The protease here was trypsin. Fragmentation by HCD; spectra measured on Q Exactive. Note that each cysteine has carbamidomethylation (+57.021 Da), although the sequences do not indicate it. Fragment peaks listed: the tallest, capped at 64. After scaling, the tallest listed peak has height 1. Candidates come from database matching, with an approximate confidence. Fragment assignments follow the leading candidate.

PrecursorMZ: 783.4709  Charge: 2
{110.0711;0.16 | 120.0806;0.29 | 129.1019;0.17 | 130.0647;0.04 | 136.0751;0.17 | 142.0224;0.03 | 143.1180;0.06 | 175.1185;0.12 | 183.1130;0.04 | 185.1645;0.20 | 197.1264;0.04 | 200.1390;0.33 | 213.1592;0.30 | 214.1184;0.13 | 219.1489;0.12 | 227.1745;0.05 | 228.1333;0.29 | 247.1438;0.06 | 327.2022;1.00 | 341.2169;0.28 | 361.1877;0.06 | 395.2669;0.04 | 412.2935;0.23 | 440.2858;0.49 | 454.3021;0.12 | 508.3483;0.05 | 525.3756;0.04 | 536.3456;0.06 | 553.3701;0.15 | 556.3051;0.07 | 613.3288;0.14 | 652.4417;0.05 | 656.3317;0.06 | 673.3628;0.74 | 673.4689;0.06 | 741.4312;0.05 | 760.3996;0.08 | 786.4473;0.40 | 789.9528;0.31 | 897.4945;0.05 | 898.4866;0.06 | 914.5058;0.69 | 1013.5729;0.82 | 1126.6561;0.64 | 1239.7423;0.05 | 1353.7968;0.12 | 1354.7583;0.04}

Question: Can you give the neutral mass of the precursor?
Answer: The expression (m/z − 1.00728) × 2 evaluates to 1564.927 Da.

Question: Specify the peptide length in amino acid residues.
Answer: It contains 14 residues.

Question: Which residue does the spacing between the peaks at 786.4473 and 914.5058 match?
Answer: The interval measures 128.0585 and matches glutamine (Q), residue mass 128.0586.

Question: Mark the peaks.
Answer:
y(1) 175.1185
a(2) 185.1645
int. NI-CO 200.1390
b(2) 213.1592
int. VN 214.1184
int. IL 227.1745
int. NI 228.1333
b(3) 327.2022
int. NIL 341.2169
a(4) 412.2935
b(4) 440.2858
int. ILVQ 454.3021
a(5) 525.3756
b(5)-NH3 536.3456
b(5) 553.3701
b(6) 652.4417
y(6)-NH3 656.3317
y(6) 673.3628
y(7) 786.4473
y(8) 914.5058
y(9) 1013.5729
y(10) 1126.6561
y(11) 1239.7423

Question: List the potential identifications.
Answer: LVNILVQLPLSSNR (prob. 99%)

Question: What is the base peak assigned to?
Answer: What appears at m/z 327.2022 is b(3), namely the first 3 residues (LVN), charge 1+.

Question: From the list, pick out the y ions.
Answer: y1, y6, y7, y8, y9, y10 and y11.

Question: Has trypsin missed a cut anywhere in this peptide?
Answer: None.